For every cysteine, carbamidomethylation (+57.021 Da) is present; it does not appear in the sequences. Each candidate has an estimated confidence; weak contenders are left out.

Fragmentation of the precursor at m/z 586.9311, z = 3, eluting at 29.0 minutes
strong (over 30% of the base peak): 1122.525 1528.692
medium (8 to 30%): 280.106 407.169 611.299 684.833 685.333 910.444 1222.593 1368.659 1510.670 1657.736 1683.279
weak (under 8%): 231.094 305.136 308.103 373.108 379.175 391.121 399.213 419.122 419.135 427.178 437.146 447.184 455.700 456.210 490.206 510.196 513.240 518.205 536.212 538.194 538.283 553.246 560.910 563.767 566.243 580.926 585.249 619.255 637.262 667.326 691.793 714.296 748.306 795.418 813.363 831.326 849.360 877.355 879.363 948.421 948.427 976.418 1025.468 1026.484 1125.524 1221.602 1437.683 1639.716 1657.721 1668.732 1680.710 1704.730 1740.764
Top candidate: TECFVPDDKEEYVK (99%)
Modified residues: only the fixed ones; Matched intensity: 72%; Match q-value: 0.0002; Protein: Myosin-6 (Myh6, Q02566); Residues: 35-48; Protein's organism: Mus musculus; Measured neutral mass: 1757.771 Da; Stretches of unproven order: E11-K14
Matched peaks:
231.094  b2
308.103  int CF
391.121  b3
419.135  int ECF-H2O
427.178  int VPDD
437.146  int ECF
510.196  a4
513.240  y8^2
536.212  int ECFV
538.194  b4
538.283  y4
553.246  y9-NH3^2
580.926  precursor-H2O^3
585.249  int PDDKE
611.299  y10^2
619.255  b5-H2O
637.262  b5
667.326  y5
684.833  y11^2
685.333  y11^2 M+1
748.306  b12-H2O^2
795.418  y6
831.326  b7-H2O
910.444  y7
1025.468  y8
1122.525  y9
1221.602  y10
1368.659  y11
1510.670  y12-H2O
1528.692  y12
1639.716  y13-H2O
1657.736  y13

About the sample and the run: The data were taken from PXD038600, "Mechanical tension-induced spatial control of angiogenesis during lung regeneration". The biological source of the sample is Mus musculus. Sample details: strain: C57BL/6; material: lung; extract: extracellular matrix. Protease for the digest: trypsin. The instrument in this experiment was Q Exactive HF.